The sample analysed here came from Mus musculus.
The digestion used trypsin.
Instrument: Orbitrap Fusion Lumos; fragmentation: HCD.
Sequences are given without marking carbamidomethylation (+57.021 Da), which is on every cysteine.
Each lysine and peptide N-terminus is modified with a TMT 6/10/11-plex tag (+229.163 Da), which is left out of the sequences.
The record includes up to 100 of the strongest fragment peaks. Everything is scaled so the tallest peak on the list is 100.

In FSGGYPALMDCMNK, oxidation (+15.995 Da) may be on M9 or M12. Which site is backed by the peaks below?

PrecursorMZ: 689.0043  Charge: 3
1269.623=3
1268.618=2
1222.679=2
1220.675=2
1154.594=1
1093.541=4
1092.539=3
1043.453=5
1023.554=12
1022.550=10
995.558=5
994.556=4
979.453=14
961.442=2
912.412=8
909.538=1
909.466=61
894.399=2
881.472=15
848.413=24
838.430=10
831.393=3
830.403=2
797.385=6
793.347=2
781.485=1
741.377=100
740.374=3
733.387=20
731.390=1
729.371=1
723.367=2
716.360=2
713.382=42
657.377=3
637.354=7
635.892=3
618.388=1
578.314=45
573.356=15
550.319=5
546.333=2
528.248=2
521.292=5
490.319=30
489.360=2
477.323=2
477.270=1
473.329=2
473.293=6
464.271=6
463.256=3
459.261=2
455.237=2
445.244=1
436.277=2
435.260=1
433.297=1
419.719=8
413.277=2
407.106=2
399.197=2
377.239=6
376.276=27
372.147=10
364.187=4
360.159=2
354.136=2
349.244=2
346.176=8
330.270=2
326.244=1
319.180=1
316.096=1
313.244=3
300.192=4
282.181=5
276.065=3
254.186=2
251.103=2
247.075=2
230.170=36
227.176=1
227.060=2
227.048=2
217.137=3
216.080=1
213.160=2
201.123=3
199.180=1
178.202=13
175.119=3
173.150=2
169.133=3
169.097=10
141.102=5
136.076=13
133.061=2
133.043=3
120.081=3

The residue carrying it is M12: FSGGYPALMDCM[+15.9949]NK. For y3 at 637.354, y4 at 797.385 and y5 at 912.412, M12 gives a match and placement on M9 gives none.

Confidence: 0.99
Ion assignments: 120.081 -> immonium F | 133.043 -> immonium C(cam) | 136.076 -> immonium Y | 141.102 -> int PA-CO | 169.097 -> int PA | 230.170 -> cleaved tag | 247.075 -> int MD | 276.065 -> int DC | 282.181 -> int PAL | 319.180 -> y3^2 | 349.244 -> a1 | 360.159 -> int LMD | 376.276 -> y1 | 377.239 -> b1 | 399.197 -> y4^2 | 407.106 -> int MDC | 436.277 -> a2 | 445.244 -> int YPAL | 464.271 -> b2 | 473.293 -> y2-NH3 | 490.319 -> y2 | 521.292 -> b3 | 528.248 -> int PALMD | 550.319 -> a4 | 573.356 -> y3-CH4SO | 578.314 -> b4 | 637.354 -> y3 | 713.382 -> a5 | 723.367 -> b5-H2O | 733.387 -> y4-CH4SO | 741.377 -> b5 | 797.385 -> y4 | 838.430 -> b6 | 848.413 -> y5-CH4SO | 881.472 -> a7 | 894.399 -> y5-H2O | 909.466 -> b7 | 912.412 -> y5 | 979.453 -> y6-CH4SO | 994.556 -> a8 | 995.558 -> a8+i | 1022.550 -> b8 | 1023.554 -> b8+i | 1043.453 -> y6 | 1092.539 -> y7-CH4SO | 1093.541 -> y7-CH4SO+i | 1268.618 -> b10 | 1269.623 -> b10+i